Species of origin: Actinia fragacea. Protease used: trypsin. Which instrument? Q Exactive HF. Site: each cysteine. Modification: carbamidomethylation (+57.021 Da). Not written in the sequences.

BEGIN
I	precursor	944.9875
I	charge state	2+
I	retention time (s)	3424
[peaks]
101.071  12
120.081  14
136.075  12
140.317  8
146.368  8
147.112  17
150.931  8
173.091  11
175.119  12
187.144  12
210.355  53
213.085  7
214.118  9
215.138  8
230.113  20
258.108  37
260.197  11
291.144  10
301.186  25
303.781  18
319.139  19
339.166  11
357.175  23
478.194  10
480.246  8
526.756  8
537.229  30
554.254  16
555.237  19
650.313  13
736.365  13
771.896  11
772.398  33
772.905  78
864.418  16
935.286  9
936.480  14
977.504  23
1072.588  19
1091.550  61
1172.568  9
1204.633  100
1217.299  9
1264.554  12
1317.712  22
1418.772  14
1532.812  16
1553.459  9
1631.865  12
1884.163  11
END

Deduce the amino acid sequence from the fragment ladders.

The precursor ion (m/z 944.9875, charge 2+) has a neutral mass of 1887.960 Da.

y ions, from the C-terminus, starting at water plus a proton (19.018):
y1 147.112: +128.094 = K
y? 480.246: +333.134 = possibly F + W, or M(+15.99) + W (order not shown)
y? 736.365: +256.119 = a mass that would fit Q + Q
y? 864.418: +128.053 = Q
y? 977.504: +113.086 = L/I
y? 1091.550: +114.046 = N
y? 1204.633: +113.083 = L/I
y? 1317.712: +113.079 = L/I
y? 1418.772: +101.060 = T
y? 1532.812: +114.040 = N
y? 1631.865: +99.053 = V
From the last y ion up to MH+: 257.10 = possibly A + W, or C(+57.02) + P, or E + Q (order not shown)

b-ion ladder, read starting at the N-terminus, from a single proton (1.007):
b2 258.108: +257.101 = possibly A + W, or C(+57.02) + P, or E + Q (order not shown)
b3 357.175: +99.067 = V

Together the steps give <gap 257.101>VNTLLNLQ<gap 256.119><gap 333.134>K, with each open stretch written as its mass. I and L are not distinguished.

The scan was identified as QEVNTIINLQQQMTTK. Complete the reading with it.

- QE: calculated 257.101, observed 257.101
- QQ: calculated 256.117, observed 256.119
- MTT: calculated 333.136, observed 333.134
The whole peptide comes to 1887.972 Da, against 1887.960 measured.

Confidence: very likely, 90%
Assignments: 1204.633 (y10), 1091.550 (y9), 258.108 (b2), 977.504 (y8), 357.175 (b3), 1317.712 (y11), 230.113 (a2), 555.237 (b5-17), 147.112 (y1), 1532.812 (y13), 864.418 (y7), 554.254 (b5-18), 936.480 (parent-17(2+)), 1418.772 (y12), 736.365 (y6), 1631.865 (y14), 101.071 (a1), 187.144 (int TI-28), 339.166 (b3-18), 214.118 (int VN), 215.138 (int TI), 480.246 (y4)